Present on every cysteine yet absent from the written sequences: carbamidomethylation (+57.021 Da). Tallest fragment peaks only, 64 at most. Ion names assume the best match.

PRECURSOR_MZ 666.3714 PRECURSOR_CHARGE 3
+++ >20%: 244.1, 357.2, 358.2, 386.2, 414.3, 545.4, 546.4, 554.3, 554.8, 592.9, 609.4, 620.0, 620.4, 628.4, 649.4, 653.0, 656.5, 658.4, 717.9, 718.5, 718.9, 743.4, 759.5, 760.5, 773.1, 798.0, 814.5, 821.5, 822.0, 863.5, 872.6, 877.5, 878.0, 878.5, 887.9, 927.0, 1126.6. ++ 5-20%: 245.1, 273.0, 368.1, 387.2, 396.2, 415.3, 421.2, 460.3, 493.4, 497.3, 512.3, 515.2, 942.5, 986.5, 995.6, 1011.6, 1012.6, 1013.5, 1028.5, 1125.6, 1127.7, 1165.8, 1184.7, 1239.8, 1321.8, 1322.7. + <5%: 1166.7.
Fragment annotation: 244.1 is y2+; 357.2 is y3+; 414.3 is y4+; 545.4 is y5+; 658.4 is y6+; 759.5 is y7+; 872.6 is y8+; 493.4 is y9++; 927.0 is y18++; 386.2 is b5+; 515.2 is b6+; 743.4 is b8+; 814.5 is b9+; 1125.6 is b12+; 620.0 is b13++; 877.5 is b18++; 396.2 is y4-H2O+; 1165.8 is y11-H2O+; 368.1 is b5-H2O+; 497.3 is b6-H2O+; 554.3 is b12-H2O++; 1321.8 is b14-H2O+; 717.9 is b15-H2O++; 415.3 is y4+ isotope; 546.4 is y5+ isotope
First choice: SGGALEDIAPTLLTLMGLPK
Confidence in the match: 99%
Mods: none | Theoretical neutral mass: 1996.0915 Da | Error: +0.5 ppm | Cleavages seen: 13 of 19 | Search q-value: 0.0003 | Order taken from the database: S1-G2, G3-L5, D7-I8, P10-T11, P19-K20

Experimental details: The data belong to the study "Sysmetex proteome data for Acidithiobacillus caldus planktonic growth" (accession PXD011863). The material is from Acidithiobacillus caldus. Enzyme: trypsin. The spectra were recorded on LTQ Orbitrap Elite. Fragments were measured at unit resolution, so match them within 0.5 m/z.